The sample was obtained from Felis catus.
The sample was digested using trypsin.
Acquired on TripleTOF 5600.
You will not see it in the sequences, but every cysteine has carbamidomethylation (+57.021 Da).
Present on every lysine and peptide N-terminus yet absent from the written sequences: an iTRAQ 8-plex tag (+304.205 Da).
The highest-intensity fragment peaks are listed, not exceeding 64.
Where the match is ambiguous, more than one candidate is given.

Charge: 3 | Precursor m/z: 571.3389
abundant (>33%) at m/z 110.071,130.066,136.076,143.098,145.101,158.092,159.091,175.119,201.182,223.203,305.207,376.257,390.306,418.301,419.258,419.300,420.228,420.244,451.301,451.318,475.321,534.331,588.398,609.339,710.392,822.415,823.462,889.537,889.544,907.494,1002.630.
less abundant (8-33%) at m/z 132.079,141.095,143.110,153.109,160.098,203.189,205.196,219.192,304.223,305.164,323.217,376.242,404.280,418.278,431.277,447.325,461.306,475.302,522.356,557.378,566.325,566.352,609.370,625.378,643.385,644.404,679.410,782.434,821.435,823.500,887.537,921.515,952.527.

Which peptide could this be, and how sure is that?
RLSVELTSSLFR (0.99)

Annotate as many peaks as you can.
| m/z | ion |
|---|---|
| 175.119 | y1 |
| 710.392 | y6 |
| 823.462 | y7 |
| 609.339 | y5 |
| 889.544 | b5 |
| 1002.630 | b6 |
| 158.092 | y1-NH3 |
| 557.378 | b2-NH3 |
| 952.527 | y8 |
| 644.404 | b3-NH3 |
| 305.164 | y2-NH3 |
| 461.306 | b1 |

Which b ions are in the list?
b1, b5 and b6.

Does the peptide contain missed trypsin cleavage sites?
n = 1; after R1.